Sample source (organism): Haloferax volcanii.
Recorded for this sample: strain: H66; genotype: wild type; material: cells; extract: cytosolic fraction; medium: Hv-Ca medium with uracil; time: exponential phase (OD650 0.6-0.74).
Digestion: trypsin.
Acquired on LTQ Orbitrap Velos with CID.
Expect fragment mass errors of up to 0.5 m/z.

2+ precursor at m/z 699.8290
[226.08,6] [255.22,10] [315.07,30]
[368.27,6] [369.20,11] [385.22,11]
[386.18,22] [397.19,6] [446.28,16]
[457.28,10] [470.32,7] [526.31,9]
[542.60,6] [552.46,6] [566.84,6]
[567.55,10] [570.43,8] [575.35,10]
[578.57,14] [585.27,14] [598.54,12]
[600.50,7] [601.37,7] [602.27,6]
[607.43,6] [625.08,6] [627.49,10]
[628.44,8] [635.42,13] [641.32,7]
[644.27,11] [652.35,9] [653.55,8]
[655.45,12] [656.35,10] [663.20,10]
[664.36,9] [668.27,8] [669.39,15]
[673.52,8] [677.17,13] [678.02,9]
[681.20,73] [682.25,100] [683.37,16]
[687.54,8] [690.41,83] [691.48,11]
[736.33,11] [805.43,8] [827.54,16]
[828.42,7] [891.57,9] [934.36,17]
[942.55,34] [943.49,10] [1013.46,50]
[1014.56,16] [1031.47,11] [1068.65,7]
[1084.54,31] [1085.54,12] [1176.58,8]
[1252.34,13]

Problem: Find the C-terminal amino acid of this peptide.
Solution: Lysine [K].

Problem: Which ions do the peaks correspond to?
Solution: y3 at 397.19 | y4 at 526.31 | y5 at 627.49 | y7 at 827.54 | y8 at 942.55 | y9 at 1013.46 | y10 at 1084.54 | y11^2 at 578.57 | y12^2 at 635.42 | b3 at 315.07 | b4 at 386.18 | b5 at 457.28 | b2-H2O at 226.08 | b4-H2O at 368.27 | b4-NH3 at 369.20 | precursor-H2O^2 at 690.41 | y7 M+1 at 828.42 | y8 M+1 at 943.49 | y9 M+1 at 1014.56 | y10 M+1 at 1085.54

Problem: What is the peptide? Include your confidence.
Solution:
- (ac)-SNAAADEATELHK, near certain, 99%

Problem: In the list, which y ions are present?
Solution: y3, y4, y5, y7, y8, y9, y10, y11 and y12.